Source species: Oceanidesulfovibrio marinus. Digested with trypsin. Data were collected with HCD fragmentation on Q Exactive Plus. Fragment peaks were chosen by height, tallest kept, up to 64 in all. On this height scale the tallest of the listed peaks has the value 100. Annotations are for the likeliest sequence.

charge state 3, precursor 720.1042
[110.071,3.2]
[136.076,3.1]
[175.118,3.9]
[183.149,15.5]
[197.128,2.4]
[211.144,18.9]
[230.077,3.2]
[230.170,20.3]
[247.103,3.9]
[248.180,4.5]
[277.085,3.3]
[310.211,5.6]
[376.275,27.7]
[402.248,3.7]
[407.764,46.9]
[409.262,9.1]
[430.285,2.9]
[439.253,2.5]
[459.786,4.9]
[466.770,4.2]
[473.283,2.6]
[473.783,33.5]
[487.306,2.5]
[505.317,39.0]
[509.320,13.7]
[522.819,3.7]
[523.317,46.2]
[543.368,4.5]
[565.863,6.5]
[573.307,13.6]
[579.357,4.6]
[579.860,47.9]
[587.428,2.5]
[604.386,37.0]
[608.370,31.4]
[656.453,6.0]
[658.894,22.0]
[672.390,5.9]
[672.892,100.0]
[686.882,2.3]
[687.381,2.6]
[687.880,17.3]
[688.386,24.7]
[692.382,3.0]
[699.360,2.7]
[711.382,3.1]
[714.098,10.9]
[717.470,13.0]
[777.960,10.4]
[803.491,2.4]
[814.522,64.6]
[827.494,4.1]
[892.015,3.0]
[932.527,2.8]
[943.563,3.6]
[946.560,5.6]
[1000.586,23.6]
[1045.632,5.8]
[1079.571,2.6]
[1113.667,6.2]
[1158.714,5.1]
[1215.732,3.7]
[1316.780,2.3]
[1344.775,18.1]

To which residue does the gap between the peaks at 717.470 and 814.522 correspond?
The spacing of 97.052 matches proline (P), whose residue mass is 97.053.

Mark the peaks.
  183.149 int. PL-CO
  211.144 int. PL
  230.170 whole tag
  310.211 int. PLV
  376.275 y1
  407.764 y5++
  409.262 b3++
  439.253 int. EPLV
  473.783 b4++
  487.306 y2-H2O
  505.317 y2
  523.317 b5++
  579.860 b6++
  587.428 b1
  604.386 y3
  608.370 b7++
  672.892 b8++
  714.098 precursor-H2O+++
  717.470 y4
  777.960 b10++
  814.522 y5
  827.494 b11++
  892.015 b12++
  943.563 y6
  946.560 b4
  1000.586 y7
  1045.632 b5
  1113.667 y8
  1158.714 b6
  1215.732 b7
  1316.780 a8
  1344.775 b8

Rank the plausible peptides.
[TMT6plex]-K[TMT6plex]TEEVLGEPLVEK[TMT6plex]
Estimated confidence: 99%

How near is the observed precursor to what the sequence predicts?
We calculate m/z 720.1028, so the error is +2.0 ppm.